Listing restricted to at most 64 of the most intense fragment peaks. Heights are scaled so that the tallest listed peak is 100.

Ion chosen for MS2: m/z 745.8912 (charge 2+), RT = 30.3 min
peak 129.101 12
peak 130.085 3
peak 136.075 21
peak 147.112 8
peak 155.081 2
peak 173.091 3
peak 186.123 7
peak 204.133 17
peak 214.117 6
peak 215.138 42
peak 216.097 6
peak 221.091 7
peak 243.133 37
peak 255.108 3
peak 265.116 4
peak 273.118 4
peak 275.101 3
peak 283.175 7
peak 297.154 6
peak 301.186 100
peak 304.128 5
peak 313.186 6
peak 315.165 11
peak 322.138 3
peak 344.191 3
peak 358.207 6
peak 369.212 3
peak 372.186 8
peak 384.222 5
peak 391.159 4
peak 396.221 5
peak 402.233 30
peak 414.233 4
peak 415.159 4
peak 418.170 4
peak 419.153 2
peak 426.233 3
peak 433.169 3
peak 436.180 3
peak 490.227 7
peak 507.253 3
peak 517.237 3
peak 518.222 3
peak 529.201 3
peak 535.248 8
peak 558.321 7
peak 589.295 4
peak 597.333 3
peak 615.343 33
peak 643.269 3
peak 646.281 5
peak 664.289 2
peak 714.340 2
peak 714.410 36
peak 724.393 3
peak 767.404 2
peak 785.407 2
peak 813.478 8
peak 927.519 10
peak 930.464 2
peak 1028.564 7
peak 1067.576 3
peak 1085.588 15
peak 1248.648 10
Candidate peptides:
1) IEYGTNVVGGVTPGK, probability 0.99
Molecular formula: C66H107N17O22
Monoisotopic mass: 1489.7777 Da
Precursor mass error: -6.6 ppm
Share of listed intensity explained: 83%
Source protein: Succinate--CoA ligase [ADP-forming] subunit alpha (sucD, A5FFV4)
Protein positions: 29-43
Order not shown by the fragments: I1-E2, G10-V11
Fragment matches: 147.11 [y(1)+], 204.13 [y(2)+], 301.19 [y(3)+], 402.23 [y(4)+], 558.32 [y(6)+], 615.34 [y(7)+], 714.41 [y(8)+], 813.48 [y(9)+], 927.52 [y(10)+], 1028.56 [y(11)+], 1085.59 [y(12)+], 1248.65 [y(13)+], 243.13 [b(2)+], 129.10 [y(1)-H2O+], 130.09 [y(1)-NH3+], 186.12 [y(2)-H2O+], 283.18 [y(3)-H2O+], 384.22 [y(4)-H2O+], 597.33 [y(7)-H2O+], 1067.58 [y(12)-H2O+], 215.14 [a(2)+], 155.08 [int PG], 214.12 [int NV], 216.10 [int TN], 221.09 [int YG], 255.11 [int GTN-H2O], 273.12 [int GTN], 297.15 [int TNV-H2O], 304.13 [int YGT-H2O], 313.19 [int NVV], 315.17 [int TNV], 322.14 [int YGT], 372.19 [int GTNV], 414.23 [int TNVV], 436.18 [int YGTN], 136.08 [imm Y]

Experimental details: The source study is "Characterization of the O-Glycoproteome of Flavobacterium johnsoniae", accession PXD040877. The origin of the sample is Flavobacterium johnsoniae UW101. The sample: strain: UW101; material: soluble fraction; extract: SDS-PAGE gel bands, trypsin digest. Digestion was done with trypsin. Analysis was carried out on Orbitrap Fusion Lumos.